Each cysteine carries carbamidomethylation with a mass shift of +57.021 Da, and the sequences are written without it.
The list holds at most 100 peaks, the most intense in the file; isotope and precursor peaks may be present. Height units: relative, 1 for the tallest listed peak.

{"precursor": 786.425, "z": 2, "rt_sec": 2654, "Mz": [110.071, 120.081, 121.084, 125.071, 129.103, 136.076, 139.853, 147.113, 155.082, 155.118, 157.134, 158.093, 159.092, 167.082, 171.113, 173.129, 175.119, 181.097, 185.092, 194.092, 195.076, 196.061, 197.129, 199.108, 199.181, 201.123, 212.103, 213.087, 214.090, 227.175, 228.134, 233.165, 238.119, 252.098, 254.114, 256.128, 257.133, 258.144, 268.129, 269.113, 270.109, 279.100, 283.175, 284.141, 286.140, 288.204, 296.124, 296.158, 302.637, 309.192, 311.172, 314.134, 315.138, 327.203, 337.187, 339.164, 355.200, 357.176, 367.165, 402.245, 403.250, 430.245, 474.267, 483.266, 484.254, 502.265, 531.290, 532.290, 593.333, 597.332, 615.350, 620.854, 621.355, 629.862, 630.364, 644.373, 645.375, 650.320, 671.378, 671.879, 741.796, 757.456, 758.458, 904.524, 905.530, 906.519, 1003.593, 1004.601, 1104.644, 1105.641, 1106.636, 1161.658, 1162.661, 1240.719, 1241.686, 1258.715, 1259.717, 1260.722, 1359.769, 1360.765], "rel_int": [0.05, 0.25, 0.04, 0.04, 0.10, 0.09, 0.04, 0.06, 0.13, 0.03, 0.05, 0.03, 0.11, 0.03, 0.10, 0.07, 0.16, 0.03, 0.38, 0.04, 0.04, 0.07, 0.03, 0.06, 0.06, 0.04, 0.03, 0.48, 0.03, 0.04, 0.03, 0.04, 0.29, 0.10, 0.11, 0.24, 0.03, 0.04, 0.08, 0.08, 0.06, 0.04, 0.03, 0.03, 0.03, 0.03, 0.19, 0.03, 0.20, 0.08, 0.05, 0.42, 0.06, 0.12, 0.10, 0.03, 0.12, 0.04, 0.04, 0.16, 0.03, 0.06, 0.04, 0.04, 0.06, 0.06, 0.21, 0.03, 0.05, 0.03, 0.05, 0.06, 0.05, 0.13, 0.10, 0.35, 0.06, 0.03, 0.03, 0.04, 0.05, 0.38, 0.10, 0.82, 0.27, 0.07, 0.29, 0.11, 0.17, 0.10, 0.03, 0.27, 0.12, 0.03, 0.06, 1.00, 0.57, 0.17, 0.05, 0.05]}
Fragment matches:
175.119 → y1
288.204 → y2
402.245 → y3
531.290 → y4
644.373 → y5
757.456 → y6
904.524 → y7
1003.593 → y8
1104.644 → y9
1161.658 → y10
1258.715 → y11
629.862 → y11(2+)
1359.769 → y12
213.087 → b2
314.134 → b3
158.093 → y1-NH3
1241.686 → y11-NH3
620.854 → y11-H2O(2+)
671.378 → y12-H2O(2+)
195.076 → b2-H2O
296.124 → b3-H2O
650.320 → b7-H2O
185.092 → a2
286.140 → a3
155.082 → int PG
171.113 → int PT-CO
173.129 → int TV-CO
181.097 → int PT-H2O
199.108 → int PT
199.181 → int LL-CO
201.123 → int TV
227.175 → int LL
228.134 → int NL
238.119 → int TPG-H2O
256.128 → int TPG
258.144 → int GTV
296.158 → int PTP
339.164 → int LEN-H2O
355.200 → int PGTV
357.176 → int LEN
502.265 → int PGTVF
615.350 → int PGTVFL
120.081 → imm F
121.084 → imm F 13C
214.090 → b2 13C
257.133 → int TPG 13C
315.138 → b3 13C
403.250 → y3 13C
532.290 → y4 13C
621.355 → y11-H2O(2+) 13C
630.364 → y11(2+) 13C
645.375 → y5 13C
671.879 → y12-H2O(2+) 13C
758.458 → y6 13C
905.530 → y7 13C
1004.601 → y8 13C
1105.641 → y9 13C
1106.636 → y9 13C2
1162.661 → y10 13C
1259.717 → y11 13C
1260.722 → y11 13C2
1360.765 → y12 13C
Candidates, best first:
  DPTPGTVFLLENLR, almost certain, 99%
Elemental formula: C71H114N18O22
Calculated mass: 1570.8355 Da
Matched intensity: 80%
Protein's organism: Echinococcus multilocularis
Order taken from the database: D1-P2

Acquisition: The sample under study is from Echinococcus multilocularis. The study characterises the proteome of in vitro grown Echinococcus multilocularis metacestodes, comparing vesicle tissue, vesicle fluid and conditioned culture medium, plus vesicle fluid from infected mice, and uses targeted proteomics to follow uptake of HA-tagged antigen B subunits. Conditions of this sample: material: metacestode vesicle tissue; method: nanoLC C18, Q Exactive, data-dependent label-free. Enzyme used for proteolysis: trypsin. Peptide fragmentation: HCD.